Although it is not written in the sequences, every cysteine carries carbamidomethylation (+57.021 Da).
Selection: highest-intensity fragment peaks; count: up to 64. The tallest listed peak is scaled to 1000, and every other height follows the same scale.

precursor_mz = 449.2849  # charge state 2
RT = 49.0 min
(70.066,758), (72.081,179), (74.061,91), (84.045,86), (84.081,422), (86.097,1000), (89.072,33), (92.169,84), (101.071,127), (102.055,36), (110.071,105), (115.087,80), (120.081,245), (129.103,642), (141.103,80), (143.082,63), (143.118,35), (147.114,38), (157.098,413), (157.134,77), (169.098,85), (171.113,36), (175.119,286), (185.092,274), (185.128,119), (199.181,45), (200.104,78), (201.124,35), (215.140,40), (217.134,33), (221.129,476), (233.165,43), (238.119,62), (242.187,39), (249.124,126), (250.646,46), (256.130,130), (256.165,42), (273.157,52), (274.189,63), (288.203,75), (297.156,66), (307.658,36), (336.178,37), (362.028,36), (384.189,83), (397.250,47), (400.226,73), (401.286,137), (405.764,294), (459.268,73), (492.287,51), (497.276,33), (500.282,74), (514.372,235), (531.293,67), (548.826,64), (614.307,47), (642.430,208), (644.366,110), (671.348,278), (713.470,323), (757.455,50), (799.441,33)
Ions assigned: 175.119 = y1 +R | 288.203 = y2 +L | 401.286 = y3 +L | 514.372 = y4 +I | 642.430 = y5 +Q | 713.470 = y6 +A | 405.764 = y7^2 +P | 185.092 = b2 +SP | 256.130 = b3 +A | 384.189 = b4 +Q | 497.276 = b5 +I | 397.250 = y7-17^2 | 238.119 = b3-18 | 157.098 = a2 | 141.103 = int PA-28 | 169.098 = int PA | 200.104 = int AQ | 297.156 = int PAQ | 70.066 = P immonium | 84.045 = Q-17 immonium | 86.097 = L/I immonium | 101.071 = Q immonium
Likeliest peptide: SPAQILLR (favoured); or SPAQILIR (outside chance)
Precursor neutral mass: 896.555 Da

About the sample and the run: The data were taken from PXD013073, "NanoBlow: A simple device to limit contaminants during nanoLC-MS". The biological source of the sample is Mus musculus. Whole mouse brain lysed in SDC, reduced/alkylated, trypsin digested, HLB-SPE cleanup; Easy-nLC 1000 with 7 cm C18-AQ column, 12 or 120 min gradients, Q Exactive positive mode, top-15 DDA HCD. Experimental condition: material: brain tryptic digest; dose: 100 ng peptide injected. Proteins were digested with trypsin. Spectra were acquired by HCD fragmentation; the instrument was Q Exactive.